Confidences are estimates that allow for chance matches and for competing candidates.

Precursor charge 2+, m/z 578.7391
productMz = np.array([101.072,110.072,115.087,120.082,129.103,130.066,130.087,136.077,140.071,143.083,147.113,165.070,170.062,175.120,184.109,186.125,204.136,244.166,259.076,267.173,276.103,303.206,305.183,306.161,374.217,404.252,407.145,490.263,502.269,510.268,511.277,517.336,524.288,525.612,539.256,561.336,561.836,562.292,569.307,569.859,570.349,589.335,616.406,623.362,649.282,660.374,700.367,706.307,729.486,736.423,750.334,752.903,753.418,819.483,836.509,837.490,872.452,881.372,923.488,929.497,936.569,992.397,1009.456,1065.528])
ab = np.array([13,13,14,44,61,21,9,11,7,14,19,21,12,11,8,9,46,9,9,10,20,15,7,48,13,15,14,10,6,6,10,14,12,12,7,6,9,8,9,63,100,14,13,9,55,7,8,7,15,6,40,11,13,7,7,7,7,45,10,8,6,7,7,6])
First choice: M[Oxidation]QMTPMDMR
Estimated confidence: almost certain
Molecular formula: C44H77N13O15S4
Theoretical neutral mass: 1155.4545 Da
Precursor error: +7.9 ppm
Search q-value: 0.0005
Order not shown by the fragments: M1-Q2, P5-D7
Identified fragments: y1+ = 175.120 | y2+ = 306.161 | y5+ = 649.282 | y6+ = 750.334 | y7+ = 881.372 | b2+ = 276.103 | b3+ = 407.145 | y8-NH3+ = 992.397 | b2-NH3+ = 259.076 | imm(Q) = 101.072
Further peaks fit a co-eluting peptide: QGNKLVLTVGK, charge 2, m/z 578.86; its peaks: y1+ = 147.113 | y2+ = 204.136 | y3+ = 303.206 | y4+ = 404.252 | y5+ = 517.336 | y6+ = 616.406 | y7+ = 729.486

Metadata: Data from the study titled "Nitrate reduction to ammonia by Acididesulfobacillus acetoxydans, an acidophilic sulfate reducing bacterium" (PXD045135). The sample under study is from Acididesulfobacillus acetoxydans. Sample conditions: strain: DSM 29876; material: cells; medium: anoxic basal medium with glycerol and yeast extract; time: mid-exponential phase; treatment: sulfate as electron acceptor (20 mM sulfate). The proteins were cleaved with trypsin. Measured on Orbitrap Exploris 480 (HCD).